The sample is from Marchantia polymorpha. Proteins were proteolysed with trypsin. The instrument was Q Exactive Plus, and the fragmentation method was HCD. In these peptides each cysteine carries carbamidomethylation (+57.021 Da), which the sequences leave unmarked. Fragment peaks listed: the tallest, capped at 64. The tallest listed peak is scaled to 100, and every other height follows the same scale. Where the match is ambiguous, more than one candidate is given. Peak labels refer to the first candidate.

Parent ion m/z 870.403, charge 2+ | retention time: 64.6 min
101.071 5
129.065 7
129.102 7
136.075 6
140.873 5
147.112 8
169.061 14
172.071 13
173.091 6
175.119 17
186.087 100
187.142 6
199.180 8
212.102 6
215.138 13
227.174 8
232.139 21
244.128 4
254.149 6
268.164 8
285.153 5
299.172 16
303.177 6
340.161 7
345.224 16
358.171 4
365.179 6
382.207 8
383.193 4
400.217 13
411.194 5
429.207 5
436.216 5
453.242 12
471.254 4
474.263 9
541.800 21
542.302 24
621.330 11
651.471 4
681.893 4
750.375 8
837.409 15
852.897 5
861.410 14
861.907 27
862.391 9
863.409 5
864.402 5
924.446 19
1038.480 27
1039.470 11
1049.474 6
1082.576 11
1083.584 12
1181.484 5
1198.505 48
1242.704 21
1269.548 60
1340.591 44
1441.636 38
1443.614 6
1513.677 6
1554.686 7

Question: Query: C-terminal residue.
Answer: Arginine, symbol R.

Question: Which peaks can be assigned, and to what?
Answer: y1 +R = 175.12, y2 +G = 232.14, y3 +L = 345.22, y4 +E = 474.26, y5 +F = 621.33, y6 +E = 750.38, y7 +S = 837.41, y8 +S = 924.45, y9 +N = 1038.48, y10 +C = 1198.51, y11 +A = 1269.55, y12 +A = 1340.59, y13 +T = 1441.64, b2 +GQ = 186.09, b3 +I = 299.17, b4 +T = 400.22, b5 +A = 471.25, y10-NH3 = 1181.48, b2-NH3 = 169.06, b4-H2O = 382.21, b4-NH3 = 383.19, b5-H2O = 453.24, internal TA = 173.09, internal IT-CO = 187.14, internal IT = 215.14, internal TAA = 244.13, imm. Q = 101.07

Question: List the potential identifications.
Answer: GQITAACNSSEFELGR (99%)

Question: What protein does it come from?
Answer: Ribosomal L1 domain-containing protein 1 (Mp_1g11260, A0AAF6ANY6), residues 168 to 183 (shared; other genes: 1).

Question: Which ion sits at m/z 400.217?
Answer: The m/z 400.217 peak is b4, meaning the first 4 residues (GQIT), charge 1+.